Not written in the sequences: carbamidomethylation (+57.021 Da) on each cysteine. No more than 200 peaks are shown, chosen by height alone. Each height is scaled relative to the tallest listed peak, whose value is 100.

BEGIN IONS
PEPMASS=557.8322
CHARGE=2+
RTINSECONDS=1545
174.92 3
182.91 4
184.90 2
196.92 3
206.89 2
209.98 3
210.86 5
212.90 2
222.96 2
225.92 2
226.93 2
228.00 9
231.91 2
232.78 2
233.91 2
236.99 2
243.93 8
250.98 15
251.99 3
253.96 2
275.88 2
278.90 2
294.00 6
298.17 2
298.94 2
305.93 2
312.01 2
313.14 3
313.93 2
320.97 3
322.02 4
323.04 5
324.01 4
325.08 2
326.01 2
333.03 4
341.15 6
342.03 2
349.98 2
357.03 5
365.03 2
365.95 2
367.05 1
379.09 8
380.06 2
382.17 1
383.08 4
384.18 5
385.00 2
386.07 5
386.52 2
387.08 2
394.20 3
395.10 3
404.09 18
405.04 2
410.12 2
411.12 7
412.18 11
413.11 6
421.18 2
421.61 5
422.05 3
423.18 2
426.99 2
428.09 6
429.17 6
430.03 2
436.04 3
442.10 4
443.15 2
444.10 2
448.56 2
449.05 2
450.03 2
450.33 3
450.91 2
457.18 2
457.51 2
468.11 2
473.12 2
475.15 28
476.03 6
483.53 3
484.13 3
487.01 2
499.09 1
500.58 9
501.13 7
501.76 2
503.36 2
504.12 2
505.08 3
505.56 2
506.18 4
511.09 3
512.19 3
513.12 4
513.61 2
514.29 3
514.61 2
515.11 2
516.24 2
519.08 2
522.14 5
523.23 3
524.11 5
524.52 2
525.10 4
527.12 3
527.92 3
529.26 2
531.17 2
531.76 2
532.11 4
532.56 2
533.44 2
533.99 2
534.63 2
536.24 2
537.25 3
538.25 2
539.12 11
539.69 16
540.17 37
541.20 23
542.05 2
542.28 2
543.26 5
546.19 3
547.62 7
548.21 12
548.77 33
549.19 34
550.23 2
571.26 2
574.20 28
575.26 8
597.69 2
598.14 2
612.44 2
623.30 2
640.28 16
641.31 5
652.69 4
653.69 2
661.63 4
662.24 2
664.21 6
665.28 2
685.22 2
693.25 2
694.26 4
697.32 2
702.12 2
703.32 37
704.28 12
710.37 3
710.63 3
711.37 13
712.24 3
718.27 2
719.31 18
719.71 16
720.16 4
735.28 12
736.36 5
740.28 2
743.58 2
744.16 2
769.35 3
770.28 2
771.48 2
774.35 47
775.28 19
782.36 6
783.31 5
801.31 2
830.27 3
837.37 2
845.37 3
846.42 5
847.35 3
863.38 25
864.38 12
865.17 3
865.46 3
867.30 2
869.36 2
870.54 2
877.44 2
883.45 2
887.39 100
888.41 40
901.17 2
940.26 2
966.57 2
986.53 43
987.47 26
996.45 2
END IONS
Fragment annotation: 333.03 = y3, 404.09 = y4, 475.15 = y5, 574.20 = y6, 703.32 = y7, 774.35 = y8, 887.39 = y9, 986.53 = y10, 228.00 = b2, 341.15 = b3, 412.18 = b4, 640.28 = b6, 711.37 = b7, 782.36 = b8, 883.45 = b9, 386.07 = y4-H2O, 457.18 = y5-H2O, 394.20 = b4-H2O, 623.30 = b6-NH3, 313.14 = a3, 384.18 = a4, 549.19 = precursor-H2O++, 405.04 = y4 iso1, 476.03 = y5 iso1, 575.26 = y6 iso1, 641.31 = b6 iso1, 704.28 = y7 iso1, 712.24 = b7 iso1, 775.28 = y8 iso1, 888.41 = y9 iso1, 987.47 = y10 iso1
Ranked matches:
- KVLAEVAATGR	secure, 99%
Molecular formula: C48H87N15O15
Calculated mass: 1113.6506 Da
Share of listed intensity explained: 45%
Neutral mass: 1113.650 Da

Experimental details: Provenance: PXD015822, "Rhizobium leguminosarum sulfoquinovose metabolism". The sample originates from Rhizobium cf. leguminosarum. Recorded for this sample: material: whole cell lysate; treatment: sulfoquinovose. Enzyme used for proteolysis: trypsin. Fragmentation was carried out by CID, with LTQ Orbitrap Elite as the instrument. The fragment scans are low resolution (about ±0.5 m/z).